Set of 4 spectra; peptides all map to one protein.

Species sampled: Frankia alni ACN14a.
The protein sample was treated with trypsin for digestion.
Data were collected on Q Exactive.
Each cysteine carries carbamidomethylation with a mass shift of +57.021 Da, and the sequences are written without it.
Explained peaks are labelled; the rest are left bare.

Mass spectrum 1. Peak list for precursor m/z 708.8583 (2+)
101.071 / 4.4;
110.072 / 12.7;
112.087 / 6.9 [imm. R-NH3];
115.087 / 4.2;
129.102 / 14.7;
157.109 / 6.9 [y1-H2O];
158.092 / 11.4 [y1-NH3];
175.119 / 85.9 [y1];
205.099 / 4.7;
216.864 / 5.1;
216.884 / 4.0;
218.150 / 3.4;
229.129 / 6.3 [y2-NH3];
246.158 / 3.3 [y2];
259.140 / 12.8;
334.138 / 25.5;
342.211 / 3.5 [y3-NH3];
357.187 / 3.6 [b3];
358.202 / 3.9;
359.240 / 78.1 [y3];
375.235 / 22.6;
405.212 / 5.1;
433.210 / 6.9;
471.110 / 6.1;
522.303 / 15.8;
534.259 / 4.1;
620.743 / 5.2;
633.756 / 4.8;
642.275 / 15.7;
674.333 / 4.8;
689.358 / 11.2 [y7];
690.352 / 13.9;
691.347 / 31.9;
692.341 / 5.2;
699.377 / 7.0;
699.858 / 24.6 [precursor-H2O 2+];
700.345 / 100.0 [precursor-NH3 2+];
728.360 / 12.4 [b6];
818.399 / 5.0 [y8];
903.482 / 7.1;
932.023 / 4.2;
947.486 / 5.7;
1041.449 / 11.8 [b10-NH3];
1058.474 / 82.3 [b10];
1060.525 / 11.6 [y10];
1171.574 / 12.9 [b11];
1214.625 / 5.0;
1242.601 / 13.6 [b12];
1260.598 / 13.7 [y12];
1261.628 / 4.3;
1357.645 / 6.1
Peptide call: RAEIEESGADIAR (near certain)

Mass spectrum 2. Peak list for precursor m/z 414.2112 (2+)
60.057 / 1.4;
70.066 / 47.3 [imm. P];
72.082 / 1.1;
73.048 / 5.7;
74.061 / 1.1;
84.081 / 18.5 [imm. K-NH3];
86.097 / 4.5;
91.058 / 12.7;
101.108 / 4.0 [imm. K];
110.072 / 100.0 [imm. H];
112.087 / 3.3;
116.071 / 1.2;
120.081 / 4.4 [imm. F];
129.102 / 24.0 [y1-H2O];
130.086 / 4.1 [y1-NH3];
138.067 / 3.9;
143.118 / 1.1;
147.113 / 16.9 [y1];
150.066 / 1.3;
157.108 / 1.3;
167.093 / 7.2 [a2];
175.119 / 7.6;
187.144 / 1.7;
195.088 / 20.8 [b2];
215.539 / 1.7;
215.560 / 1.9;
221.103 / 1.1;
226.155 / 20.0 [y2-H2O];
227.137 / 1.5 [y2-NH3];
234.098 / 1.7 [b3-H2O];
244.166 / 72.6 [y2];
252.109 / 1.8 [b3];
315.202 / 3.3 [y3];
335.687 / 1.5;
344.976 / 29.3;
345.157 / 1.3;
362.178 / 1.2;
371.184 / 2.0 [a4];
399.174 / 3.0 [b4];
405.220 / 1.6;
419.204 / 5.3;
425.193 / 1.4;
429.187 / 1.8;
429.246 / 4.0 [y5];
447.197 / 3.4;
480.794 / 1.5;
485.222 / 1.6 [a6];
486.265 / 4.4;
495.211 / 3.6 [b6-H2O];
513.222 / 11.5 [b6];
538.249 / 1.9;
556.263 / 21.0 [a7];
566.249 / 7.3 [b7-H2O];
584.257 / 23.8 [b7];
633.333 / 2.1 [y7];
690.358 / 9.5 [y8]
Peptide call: HGGFGGAPK (near certain)

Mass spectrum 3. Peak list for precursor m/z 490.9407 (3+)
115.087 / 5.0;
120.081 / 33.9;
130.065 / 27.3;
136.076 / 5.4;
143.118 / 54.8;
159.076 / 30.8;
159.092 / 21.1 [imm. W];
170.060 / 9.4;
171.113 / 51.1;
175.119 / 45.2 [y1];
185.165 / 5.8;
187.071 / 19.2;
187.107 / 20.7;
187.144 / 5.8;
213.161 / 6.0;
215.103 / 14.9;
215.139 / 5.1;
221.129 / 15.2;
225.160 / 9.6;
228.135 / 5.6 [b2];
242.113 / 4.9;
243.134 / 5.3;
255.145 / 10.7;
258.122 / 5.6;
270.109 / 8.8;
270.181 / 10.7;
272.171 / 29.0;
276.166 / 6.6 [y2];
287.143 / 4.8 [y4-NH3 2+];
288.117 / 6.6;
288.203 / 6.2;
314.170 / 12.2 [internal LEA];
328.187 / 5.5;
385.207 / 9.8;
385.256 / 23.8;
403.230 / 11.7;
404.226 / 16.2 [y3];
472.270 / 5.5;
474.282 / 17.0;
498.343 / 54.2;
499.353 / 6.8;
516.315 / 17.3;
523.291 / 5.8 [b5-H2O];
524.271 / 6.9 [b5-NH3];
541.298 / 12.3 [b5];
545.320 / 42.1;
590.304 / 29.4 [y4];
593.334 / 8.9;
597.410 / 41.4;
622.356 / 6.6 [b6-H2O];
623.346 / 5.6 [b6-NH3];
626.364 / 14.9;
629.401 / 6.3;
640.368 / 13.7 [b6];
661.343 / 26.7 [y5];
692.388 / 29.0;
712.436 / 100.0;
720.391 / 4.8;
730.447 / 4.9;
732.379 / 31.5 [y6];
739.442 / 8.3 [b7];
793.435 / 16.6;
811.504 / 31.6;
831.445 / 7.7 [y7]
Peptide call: QVLEAVVAAWQTR (near certain)
Likely interfering peptide: GLVDVLIPR, 2+, precursor 491.31. Ions: b2 171.113; b3 270.181; y2 272.171; b4 385.207; y3 385.256; y4 498.343; y5 597.410; y6 712.436; y7 811.504

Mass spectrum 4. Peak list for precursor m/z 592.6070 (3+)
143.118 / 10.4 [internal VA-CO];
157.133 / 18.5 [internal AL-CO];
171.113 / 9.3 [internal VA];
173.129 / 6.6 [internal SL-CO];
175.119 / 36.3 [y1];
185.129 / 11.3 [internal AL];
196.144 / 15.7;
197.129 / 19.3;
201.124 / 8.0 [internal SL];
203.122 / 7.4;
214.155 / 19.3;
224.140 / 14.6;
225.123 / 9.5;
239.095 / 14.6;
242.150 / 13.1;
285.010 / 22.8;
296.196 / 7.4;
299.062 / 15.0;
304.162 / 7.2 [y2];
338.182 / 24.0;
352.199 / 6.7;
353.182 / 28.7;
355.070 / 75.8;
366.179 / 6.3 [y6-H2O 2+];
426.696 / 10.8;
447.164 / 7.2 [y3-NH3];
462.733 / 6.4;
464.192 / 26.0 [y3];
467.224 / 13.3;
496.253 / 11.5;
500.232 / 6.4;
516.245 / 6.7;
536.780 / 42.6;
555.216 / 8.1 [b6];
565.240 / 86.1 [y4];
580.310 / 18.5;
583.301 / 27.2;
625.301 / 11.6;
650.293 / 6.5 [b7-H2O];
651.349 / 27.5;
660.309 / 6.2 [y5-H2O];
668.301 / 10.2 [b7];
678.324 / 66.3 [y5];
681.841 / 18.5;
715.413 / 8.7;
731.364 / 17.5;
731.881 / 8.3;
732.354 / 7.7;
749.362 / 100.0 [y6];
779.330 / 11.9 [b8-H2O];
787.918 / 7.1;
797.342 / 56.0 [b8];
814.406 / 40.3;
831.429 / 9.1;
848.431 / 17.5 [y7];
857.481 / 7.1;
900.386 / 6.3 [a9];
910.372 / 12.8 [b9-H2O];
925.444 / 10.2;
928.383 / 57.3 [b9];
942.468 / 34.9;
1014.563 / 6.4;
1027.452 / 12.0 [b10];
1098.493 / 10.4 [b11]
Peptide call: TGDGHSLEMVALTCER (near certain)
Likely interfering peptide: QLQYALEYR, 2+, precursor 592.31. Ions: b2 242.150; y2 338.182; y3 467.224; y4 580.310; y5 651.349; y6 814.406; y7 942.468

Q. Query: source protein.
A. Spermatogenesis-associated protein 20-like TRX domain-containing protein (FRAAL6208, Q0RCJ3).

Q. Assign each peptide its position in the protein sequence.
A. QVLEAVVAAWQTR (136-148), RAEIEESGADIAR (149-161), HGGFGGAPK (207-215), TGDGHSLEMVALTCER (232-247).

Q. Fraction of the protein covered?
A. 8%, that is 51 of 676 residues.